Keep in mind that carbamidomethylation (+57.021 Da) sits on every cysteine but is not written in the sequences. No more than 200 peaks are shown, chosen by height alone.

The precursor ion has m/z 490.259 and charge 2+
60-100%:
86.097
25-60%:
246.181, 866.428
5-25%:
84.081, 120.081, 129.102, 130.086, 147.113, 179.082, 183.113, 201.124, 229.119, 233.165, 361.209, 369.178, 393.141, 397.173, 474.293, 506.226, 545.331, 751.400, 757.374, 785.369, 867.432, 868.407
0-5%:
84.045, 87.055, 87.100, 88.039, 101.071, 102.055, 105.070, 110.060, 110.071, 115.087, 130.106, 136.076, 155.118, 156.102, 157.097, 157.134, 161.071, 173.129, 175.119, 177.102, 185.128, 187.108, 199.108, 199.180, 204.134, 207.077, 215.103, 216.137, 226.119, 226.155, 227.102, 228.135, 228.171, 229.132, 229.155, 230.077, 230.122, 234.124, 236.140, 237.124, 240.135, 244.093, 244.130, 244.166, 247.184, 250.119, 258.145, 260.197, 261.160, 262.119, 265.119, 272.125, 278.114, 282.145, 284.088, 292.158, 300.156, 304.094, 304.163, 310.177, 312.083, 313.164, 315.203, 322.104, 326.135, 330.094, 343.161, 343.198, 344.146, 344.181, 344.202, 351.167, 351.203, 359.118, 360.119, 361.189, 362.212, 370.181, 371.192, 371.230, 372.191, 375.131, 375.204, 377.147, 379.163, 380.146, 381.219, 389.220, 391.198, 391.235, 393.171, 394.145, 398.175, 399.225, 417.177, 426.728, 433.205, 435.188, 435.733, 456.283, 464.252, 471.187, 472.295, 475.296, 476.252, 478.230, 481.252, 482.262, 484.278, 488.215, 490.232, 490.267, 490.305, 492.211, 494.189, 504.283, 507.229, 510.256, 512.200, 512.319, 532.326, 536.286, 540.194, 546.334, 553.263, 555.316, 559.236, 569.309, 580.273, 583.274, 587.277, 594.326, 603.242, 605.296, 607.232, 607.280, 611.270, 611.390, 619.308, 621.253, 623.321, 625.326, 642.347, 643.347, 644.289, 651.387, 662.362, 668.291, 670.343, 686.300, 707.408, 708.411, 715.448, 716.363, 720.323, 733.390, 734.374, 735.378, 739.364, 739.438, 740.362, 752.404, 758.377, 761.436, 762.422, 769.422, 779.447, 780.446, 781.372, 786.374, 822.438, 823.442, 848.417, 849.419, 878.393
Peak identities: 147.113 is y1 | 246.181 is y2 | 361.209 is y3 | 474.293 is y4 | 230.077 is b2 | 393.141 is b3 | 506.226 is b4 | 619.308 is b5 | 129.102 is y1-H2O | 130.086 is y1-NH3 | 228.171 is y2-H2O | 229.155 is y2-NH3 | 343.198 is y3-H2O | 344.181 is y3-NH3 | 456.283 is y4-H2O | 375.131 is b3-H2O | 488.215 is b4-H2O | 88.039 is a1 | 478.230 is a4 | 481.252 is parent-H2O^2 | 490.267 is parent^2 | 391.198 is int(NYI) | 504.283 is int(NYIL) | 84.081 is immonium K-NH3 | 86.097 is immonium L/I | 87.055 is immonium N | 136.076 is immonium Y | 87.100 is immonium L/I M+1 | 130.106 is y1-H2O M+1 | 247.184 is y2 M+1 | 344.202 is y3-H2O M+1 | 362.212 is y3 M+1 | 394.145 is b3 M+1 | 475.296 is y4 M+1 | 507.229 is b4 M+1
Putative peptide: N[+0.9840]NYILDVK 0.50 / NN[+0.9840]YILDVK 0.45

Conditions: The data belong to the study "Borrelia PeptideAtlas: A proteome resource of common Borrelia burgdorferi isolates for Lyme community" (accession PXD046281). The analysed material came from Borreliella burgdorferi.